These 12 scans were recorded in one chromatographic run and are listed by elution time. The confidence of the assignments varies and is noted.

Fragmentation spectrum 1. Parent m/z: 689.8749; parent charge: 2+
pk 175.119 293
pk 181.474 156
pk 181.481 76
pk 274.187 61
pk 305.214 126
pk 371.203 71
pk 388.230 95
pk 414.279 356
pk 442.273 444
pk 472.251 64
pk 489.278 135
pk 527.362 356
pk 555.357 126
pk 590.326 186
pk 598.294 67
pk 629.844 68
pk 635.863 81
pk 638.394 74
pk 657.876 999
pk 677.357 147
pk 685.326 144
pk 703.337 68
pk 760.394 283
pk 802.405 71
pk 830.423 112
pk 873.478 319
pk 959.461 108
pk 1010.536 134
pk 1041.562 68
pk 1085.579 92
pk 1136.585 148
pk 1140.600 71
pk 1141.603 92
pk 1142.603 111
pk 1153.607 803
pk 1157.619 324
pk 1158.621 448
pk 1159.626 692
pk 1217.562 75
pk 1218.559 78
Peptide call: (tmtpro)-HIM(ox)STTNVR [secure]
Error: -0.5 ppm
Cleavages seen: 8 of 8
Protein's organism: Mus musculus
Precursor neutral mass: 1377.735 Da
Order not fixed by the main ion series: none
Assigned peaks: 175.119 y1; 274.187 y2; 388.230 y3; 489.278 y4; 590.326 y5; 677.357 y6; 442.273 b1; 555.357 b2; 371.203 y3-NH3; 472.251 y4-NH3; 760.394 y7-CH4SO; 873.478 y8-CH4SO; 638.394 b3-CH4SO; 1041.562 b7-CH4SO; 414.279 a1; 527.362 a2; 657.876 parent-CH4SO^2; 305.214 intact tag

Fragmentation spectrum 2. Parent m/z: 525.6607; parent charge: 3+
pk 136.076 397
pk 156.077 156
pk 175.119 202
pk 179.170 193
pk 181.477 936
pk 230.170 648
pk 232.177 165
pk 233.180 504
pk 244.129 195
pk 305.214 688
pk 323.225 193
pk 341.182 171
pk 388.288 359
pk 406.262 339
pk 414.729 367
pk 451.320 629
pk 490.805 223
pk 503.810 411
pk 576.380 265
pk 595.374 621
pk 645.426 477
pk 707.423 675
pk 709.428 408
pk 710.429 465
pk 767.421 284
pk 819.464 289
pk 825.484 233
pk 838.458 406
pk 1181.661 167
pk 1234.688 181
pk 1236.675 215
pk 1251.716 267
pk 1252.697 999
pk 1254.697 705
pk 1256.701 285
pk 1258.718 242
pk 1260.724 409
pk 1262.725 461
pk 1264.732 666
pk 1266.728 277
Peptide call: (tmtpro)-K(tmtpro)AGDGSK(tmtpro) [probable]
Error: -0.4 ppm
Cleavages seen: 4 of 6
Precursor neutral mass: 1573.960 Da
Order not fixed by the main ion series: G3-D4, G5-S6
Assigned peaks: 451.320 y1; 595.374 y3; 767.421 y5; 838.458 y6; 490.805 b4^2; 305.214 intact tag

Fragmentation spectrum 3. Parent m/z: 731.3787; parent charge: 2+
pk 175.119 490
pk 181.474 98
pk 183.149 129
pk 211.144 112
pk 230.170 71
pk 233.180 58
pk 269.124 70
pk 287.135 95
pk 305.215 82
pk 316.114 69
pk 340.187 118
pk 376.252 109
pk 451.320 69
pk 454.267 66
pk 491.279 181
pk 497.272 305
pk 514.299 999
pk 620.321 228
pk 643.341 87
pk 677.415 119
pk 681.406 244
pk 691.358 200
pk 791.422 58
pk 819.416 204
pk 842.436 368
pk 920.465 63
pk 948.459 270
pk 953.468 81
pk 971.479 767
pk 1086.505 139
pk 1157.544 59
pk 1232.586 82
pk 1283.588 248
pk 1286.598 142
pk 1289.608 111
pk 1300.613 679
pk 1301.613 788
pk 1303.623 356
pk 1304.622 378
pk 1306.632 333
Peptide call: (tmtpro)-ADEAQEPLER [secure]
Error: -0.2 ppm
Cleavages seen: 7 of 9
Protein's organism: Mus musculus
Precursor neutral mass: 1460.743 Da
Order not fixed by the main ion series: P7-E9
Assigned peaks: 175.119 y1; 514.299 y4; 643.341 y5; 842.436 y7; 971.479 y8; 1086.505 y9; 376.252 b1; 491.279 b2; 620.321 b3; 691.358 b4; 819.416 b5; 948.459 b6; 287.135 y2-NH3; 497.272 y4-NH3; 953.468 y8-H2O; 791.422 a5; 920.465 a6; 183.149 int. PL-CO; 211.144 int. PL; 316.114 int. DEA; 340.187 int. EPL; 305.215 intact tag

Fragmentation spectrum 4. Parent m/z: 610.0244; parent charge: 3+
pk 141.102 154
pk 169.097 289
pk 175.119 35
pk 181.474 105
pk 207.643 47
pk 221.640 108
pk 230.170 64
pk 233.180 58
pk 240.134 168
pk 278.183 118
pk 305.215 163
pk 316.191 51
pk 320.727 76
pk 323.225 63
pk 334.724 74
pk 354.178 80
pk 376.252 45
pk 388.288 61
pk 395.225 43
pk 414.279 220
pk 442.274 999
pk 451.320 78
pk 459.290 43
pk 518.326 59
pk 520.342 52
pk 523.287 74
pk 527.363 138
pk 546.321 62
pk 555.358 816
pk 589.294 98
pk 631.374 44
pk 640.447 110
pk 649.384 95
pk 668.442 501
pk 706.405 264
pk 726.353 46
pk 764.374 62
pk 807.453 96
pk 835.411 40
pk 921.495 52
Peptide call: (tmtpro)-HLLETHSSPAK(tmtpro) [favoured]
Precursor neutral mass: 1827.051 Da
Assigned peaks: 451.320 y1; 442.274 b1; 221.640 b1^2; 555.358 b2; 278.183 b2^2; 668.442 b3; 334.724 b3^2; 414.279 a1; 527.363 a2; 640.447 a3; 141.102 int. PA-CO; 169.097 int. PA; 305.215 intact tag

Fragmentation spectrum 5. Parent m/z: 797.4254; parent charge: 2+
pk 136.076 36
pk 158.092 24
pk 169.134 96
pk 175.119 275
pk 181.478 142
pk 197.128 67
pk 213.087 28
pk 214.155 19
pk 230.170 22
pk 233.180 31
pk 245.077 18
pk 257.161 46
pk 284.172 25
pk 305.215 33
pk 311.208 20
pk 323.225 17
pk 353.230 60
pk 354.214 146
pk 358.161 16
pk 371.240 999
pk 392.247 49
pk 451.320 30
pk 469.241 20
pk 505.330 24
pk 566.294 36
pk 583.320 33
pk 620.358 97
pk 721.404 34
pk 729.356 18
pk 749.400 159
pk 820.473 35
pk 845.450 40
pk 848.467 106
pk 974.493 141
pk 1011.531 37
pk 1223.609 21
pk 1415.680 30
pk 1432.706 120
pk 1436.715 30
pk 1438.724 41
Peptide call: (tmtpro)-SLDEVYPDPVR [secure]
Error: -0.5 ppm
Cleavages seen: 8 of 10
Precursor neutral mass: 1592.836 Da
Order not fixed by the main ion series: P7-D8, P9-V10
Assigned peaks: 175.119 y1; 371.240 y3; 583.320 y5; 845.450 y7; 974.493 y8; 392.247 b1; 505.330 b2; 620.358 b3; 749.400 b4; 848.467 b5; 1011.531 b6; 1223.609 b8; 158.092 y1-NH3; 257.161 y2-NH3; 353.230 y3-H2O; 354.214 y3-NH3; 469.241 y4-NH3; 566.294 y5-NH3; 729.356 y6-NH3; 721.404 a4; 820.473 a5; 169.134 int. PV-CO; 197.128 int. PV; 213.087 int. PD; 245.077 int. DE; 358.161 int. LDE; 136.076 immonium Y; 305.215 intact tag

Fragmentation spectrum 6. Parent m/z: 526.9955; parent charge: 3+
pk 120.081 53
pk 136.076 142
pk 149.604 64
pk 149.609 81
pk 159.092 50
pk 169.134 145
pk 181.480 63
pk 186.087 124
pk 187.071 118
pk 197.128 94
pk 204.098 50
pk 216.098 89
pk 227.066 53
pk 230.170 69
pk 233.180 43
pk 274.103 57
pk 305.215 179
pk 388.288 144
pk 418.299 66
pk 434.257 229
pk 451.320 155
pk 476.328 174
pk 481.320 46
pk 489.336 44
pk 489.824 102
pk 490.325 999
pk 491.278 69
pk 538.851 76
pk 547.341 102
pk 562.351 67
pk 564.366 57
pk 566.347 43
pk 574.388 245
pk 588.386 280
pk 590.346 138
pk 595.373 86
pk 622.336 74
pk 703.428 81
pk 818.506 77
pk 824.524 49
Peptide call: (tmtpro)-ELK(tmtpro)PVLSQG [secure]
Error: +0.6 ppm
Cleavages seen: 6 of 8
Precursor neutral mass: 1577.965 Da
Order not fixed by the main ion series: L6-S7, Q8-G9
Assigned peaks: 204.098 y2; 434.257 b1; 547.341 b2; 490.325 b3^2; 538.851 b4^2; 588.386 b5^2; 186.087 y2-H2O; 187.071 y2-NH3; 274.103 y3-NH3; 481.320 b3-H2O^2; 169.134 int. PV-CO; 197.128 int. PV; 216.098 int. SQ; 305.215 intact tag

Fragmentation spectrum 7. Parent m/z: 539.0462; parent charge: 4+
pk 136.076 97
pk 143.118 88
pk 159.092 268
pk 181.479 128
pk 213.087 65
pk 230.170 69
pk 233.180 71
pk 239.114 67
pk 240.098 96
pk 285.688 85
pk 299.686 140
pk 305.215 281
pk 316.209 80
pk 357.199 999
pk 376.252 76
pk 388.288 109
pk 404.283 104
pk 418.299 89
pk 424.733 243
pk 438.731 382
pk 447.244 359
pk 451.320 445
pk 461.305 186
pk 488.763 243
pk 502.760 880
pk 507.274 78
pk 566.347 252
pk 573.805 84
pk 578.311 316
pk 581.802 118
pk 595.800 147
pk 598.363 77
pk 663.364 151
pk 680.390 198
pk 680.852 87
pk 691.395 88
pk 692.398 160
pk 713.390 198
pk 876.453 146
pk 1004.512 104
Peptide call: (tmtpro)-VGHDYQWIGLNDK(tmtpro) [secure]
Error: -0.3 ppm
Cleavages seen: 11 of 12
Precursor neutral mass: 2152.156 Da
Order not fixed by the main ion series: I8-G9
Assigned peaks: 451.320 y1; 566.347 y2; 680.390 y3; 404.283 b1; 461.305 b2; 598.363 b3; 299.686 b3^2; 713.390 b4; 357.199 b4^2; 876.453 b5; 438.731 b5^2; 1004.512 b6; 502.760 b6^2; 595.800 b7^2; 680.852 b9^2; 663.364 y3-NH3; 136.076 immonium Y; 159.092 immonium W; 305.215 intact tag

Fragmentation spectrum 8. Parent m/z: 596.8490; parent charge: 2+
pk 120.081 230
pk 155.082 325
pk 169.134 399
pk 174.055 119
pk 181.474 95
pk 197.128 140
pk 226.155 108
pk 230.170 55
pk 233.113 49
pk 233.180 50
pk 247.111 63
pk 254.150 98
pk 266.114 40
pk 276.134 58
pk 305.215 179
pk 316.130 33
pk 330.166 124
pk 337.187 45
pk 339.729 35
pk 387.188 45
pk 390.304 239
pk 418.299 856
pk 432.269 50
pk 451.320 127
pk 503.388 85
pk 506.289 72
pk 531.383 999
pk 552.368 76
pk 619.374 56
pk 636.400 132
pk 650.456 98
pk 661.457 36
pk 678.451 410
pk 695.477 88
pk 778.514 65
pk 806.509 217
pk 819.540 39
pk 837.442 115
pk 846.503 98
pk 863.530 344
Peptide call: (tmtpro)-LIFQGPVD [secure]
Error: +0.9 ppm
Cleavages seen: 6 of 7
Protein's organism: Mus musculus
Precursor neutral mass: 1191.683 Da
Order not fixed by the main ion series: V7-D8
Assigned peaks: 233.113 y2; 330.166 y3; 387.188 y4; 418.299 b1; 531.383 b2; 678.451 b3; 806.509 b4; 863.530 b5; 846.503 b5-NH3; 390.304 a1; 503.388 a2; 650.456 a3; 778.514 a4; 155.082 int. GP; 169.134 int. PV-CO; 197.128 int. PV; 254.150 int. GPV; 276.134 int. FQ; 120.081 immonium F; 305.215 intact tag

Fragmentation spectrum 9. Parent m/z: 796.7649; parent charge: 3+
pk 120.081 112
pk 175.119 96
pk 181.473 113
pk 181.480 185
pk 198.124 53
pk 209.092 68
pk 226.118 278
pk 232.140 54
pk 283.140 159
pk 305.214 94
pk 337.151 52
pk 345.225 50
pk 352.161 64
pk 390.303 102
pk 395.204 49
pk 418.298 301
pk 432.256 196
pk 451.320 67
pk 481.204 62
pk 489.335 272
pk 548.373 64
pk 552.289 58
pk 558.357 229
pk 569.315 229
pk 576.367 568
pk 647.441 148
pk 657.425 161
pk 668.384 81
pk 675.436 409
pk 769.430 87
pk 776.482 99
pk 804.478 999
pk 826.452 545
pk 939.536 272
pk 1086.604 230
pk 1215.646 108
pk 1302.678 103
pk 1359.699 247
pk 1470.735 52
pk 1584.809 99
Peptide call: (tmtpro)-LASVEPQGSEFLGTVHSLGR [secure]
Error: -1.7 ppm
Cleavages seen: 18 of 19
Protein's organism: Mus musculus
Precursor neutral mass: 2387.273 Da
Order not fixed by the main ion series: P6-Q7
Assigned peaks: 175.119 y1; 232.140 y2; 345.225 y3; 432.256 y4; 569.315 y5; 668.384 y6; 769.430 y7; 826.452 y8; 939.536 y9; 1215.646 y11; 1359.699 y13; 1584.809 y15; 418.298 b1; 489.335 b2; 576.367 b3; 675.436 b4; 804.478 b5; 1086.604 b8; 1302.678 b10; 552.289 y5-NH3; 1470.735 y14-NH3; 558.357 b3-H2O; 657.425 b4-H2O; 390.303 a1; 548.373 a3; 647.441 a4; 776.482 a5; 198.124 int. PQ-CO; 226.118 int. PQ; 283.140 int. PQG; 395.204 int. GTVH; 120.081 immonium F; 305.214 intact tag

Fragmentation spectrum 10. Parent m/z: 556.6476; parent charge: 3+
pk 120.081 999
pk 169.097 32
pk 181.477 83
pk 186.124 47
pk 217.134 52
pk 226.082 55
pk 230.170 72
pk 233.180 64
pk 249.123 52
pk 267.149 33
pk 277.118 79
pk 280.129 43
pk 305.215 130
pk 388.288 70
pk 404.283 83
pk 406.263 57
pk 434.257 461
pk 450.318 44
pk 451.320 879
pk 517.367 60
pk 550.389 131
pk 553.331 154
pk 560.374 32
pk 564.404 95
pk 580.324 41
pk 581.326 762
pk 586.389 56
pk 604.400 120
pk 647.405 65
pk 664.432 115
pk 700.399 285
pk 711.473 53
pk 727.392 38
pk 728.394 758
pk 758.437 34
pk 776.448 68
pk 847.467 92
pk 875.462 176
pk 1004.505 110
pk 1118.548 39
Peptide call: (tmtpro)-EFFFENVK(tmtpro) [secure]
Error: -0.4 ppm
Cleavages seen: 7 of 7
Protein's organism: Mus musculus
Precursor neutral mass: 1666.921 Da
Order not fixed by the main ion series: none
Assigned peaks: 451.320 y1; 550.389 y2; 664.432 y3; 434.257 b1; 581.326 b2; 728.394 b3; 875.462 b4; 1004.505 b5; 1118.548 b6; 647.405 y3-NH3; 776.448 y4-NH3; 406.263 a1; 553.331 a2; 700.399 a3; 847.467 a4; 249.123 int. FE-CO; 277.118 int. FE; 120.081 immonium F; 305.215 intact tag

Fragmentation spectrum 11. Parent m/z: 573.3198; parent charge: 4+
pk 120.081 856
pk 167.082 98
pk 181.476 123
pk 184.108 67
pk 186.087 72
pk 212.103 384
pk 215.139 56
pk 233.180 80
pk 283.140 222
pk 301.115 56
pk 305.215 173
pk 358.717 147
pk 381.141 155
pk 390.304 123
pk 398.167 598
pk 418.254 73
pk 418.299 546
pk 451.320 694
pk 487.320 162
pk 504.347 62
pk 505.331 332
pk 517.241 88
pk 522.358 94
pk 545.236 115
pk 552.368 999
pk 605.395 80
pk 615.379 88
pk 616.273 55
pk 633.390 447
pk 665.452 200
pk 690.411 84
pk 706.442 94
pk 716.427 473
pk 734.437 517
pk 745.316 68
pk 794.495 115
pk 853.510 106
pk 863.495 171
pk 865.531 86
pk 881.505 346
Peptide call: (tmtpro)-LSQTFPNADFAEITK(tmtpro) [secure]
Error: -0.0 ppm
Cleavages seen: 10 of 14
Protein's organism: Mus musculus
Precursor neutral mass: 2289.250 Da
Order not fixed by the main ion series: P6-F10
Assigned peaks: 451.320 y1; 552.368 y2; 665.452 y3; 794.495 y4; 865.531 y5; 418.299 b1; 505.331 b2; 633.390 b3; 734.437 b4; 881.505 b5; 487.320 b2-H2O; 615.379 b3-H2O; 716.427 b4-H2O; 863.495 b5-H2O; 390.304 a1; 605.395 a3; 706.442 a4; 853.510 a5; 184.108 int. PN-CO; 186.087 int. NA; 212.103 int. PN; 215.139 int. IT; 283.140 int. PNA; 301.115 int. NAD; 398.167 int. PNAD; 545.236 int. PNADF; 616.273 int. PNADFA; 120.081 immonium F; 305.215 intact tag

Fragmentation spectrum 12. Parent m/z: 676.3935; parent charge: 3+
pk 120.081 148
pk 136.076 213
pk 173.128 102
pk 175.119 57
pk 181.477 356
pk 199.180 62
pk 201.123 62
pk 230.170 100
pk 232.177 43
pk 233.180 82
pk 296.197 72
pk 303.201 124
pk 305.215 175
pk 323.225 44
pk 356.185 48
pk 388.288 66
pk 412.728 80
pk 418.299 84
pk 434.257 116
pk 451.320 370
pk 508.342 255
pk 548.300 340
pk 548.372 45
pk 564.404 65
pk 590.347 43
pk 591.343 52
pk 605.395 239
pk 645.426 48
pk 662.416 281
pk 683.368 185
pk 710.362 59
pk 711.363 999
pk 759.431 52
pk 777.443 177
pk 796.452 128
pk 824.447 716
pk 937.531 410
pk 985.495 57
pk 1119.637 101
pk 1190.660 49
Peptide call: (tmtpro)-ENYILLSIDGPGK(tmtpro) [secure]
Error: -0.5 ppm
Cleavages seen: 10 of 12
Protein's organism: Mus musculus
Precursor neutral mass: 2026.159 Da
Order not fixed by the main ion series: L6-I8
Assigned peaks: 451.320 y1; 508.342 y2; 605.395 y3; 303.201 y3^2; 662.416 y4; 777.443 y5; 434.257 b1; 548.300 b2; 711.363 b3; 824.447 b4; 937.531 b5; 759.431 y5-H2O; 1119.637 b7-H2O; 683.368 a3; 796.452 a4; 173.128 int. LS-CO; 201.123 int. LS; 136.076 immonium Y; 305.215 intact tag

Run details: The study's record names Homo sapiens and Mus musculus. Urea lysis, reduction and alkylation, methanol-chloroform precipitation, Lys-C/trypsin digestion, TMTpro 16-plex labelling, high-pH reverse-phase fractionation into 20 pooled fractions, LC-MS/MS on an Orbitrap Eclipse. Conditions of this sample: run type: fraction series; material: hippocampus; tmt channels: wild type and Crbn knockout mice (4 each); fraction: 14. The protease used was trypsin. Recorded with HCD fragmentation (instrument: Orbitrap Eclipse).